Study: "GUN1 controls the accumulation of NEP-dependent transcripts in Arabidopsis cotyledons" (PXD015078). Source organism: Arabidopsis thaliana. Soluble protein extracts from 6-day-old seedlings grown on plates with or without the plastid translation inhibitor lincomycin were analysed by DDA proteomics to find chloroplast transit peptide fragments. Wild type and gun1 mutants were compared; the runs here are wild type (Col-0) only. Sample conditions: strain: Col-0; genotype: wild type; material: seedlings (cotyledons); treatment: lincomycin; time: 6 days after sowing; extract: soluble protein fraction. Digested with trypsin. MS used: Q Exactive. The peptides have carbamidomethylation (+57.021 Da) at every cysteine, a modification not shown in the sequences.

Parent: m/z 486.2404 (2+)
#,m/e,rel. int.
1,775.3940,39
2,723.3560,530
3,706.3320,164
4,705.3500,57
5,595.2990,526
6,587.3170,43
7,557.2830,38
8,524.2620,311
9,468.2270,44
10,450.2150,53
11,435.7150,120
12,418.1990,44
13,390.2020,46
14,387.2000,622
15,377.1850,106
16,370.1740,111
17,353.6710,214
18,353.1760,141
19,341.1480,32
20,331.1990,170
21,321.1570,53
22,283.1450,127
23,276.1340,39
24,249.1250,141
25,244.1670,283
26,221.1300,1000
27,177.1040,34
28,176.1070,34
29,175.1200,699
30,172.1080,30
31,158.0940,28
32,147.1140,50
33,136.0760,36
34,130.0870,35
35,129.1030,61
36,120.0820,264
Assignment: TFQAHPDR
Certainty: almost certain, 99%
Chemical formula: C42H62N14O13 | Intensity explained: 80% | Bond coverage: 6 of 7 | Measured neutral mass: 970.466 Da
Matched peaks: 221.1300 -> a2; 175.1200 -> y1; 387.2000 -> y3; 723.3560 -> y6; 595.2990 -> y5; 524.2620 -> y4; 120.0820 -> immonium F; 353.6710 -> y6-NH3 2+; 706.3320 -> y6-NH3; 249.1250 -> b2; 353.1760 -> y6-H2O 2+; 435.7150 -> y7 2+; 370.1740 -> y3-NH3; 377.1850 -> b3; 705.3500 -> y6-H2O; 276.1340 -> FQ internal; 158.0940 -> y1-NH3